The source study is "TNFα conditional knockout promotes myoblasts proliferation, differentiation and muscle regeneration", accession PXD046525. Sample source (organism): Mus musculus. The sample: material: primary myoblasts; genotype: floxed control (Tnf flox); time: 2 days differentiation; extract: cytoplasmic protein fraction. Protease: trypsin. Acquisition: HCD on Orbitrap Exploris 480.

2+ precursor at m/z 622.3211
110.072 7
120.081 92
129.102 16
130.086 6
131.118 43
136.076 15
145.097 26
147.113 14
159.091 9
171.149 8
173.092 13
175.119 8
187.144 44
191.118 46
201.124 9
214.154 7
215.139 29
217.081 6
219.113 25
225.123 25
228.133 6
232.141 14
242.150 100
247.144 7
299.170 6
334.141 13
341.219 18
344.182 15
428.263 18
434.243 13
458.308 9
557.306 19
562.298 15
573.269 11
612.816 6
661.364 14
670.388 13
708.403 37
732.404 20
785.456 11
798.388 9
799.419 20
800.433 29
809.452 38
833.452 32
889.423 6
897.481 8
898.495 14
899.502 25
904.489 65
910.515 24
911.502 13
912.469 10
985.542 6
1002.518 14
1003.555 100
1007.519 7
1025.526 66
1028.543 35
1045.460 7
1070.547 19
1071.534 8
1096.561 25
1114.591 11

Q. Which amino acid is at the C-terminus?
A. R = arginine.

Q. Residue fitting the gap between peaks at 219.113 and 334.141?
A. Between the peaks lies a gap of 115.028, matching aspartate (D), for which the residue mass is 115.027.

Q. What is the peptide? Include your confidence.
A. FADTTSYLIGR, 99%

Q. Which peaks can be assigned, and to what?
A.
| m/z | ion |
|---|---|
| 120.081 | imm(F) |
| 1025.526 | y9 |
| 191.118 | a2 |
| 809.452 | y7 |
| 708.403 | y6 |
| 219.113 | b2 |
| 1096.561 | y10 |
| 136.076 | imm(Y) |
| 232.141 | y2 |
| 334.141 | b3 |
| 458.308 | y4 |
| 175.119 | y1 |
| 1007.519 | y9-H2O |

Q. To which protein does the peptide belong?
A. Prolow-density lipoprotein receptor-related protein 1 (Lrp1, Q91ZX7), residues 576 to 586.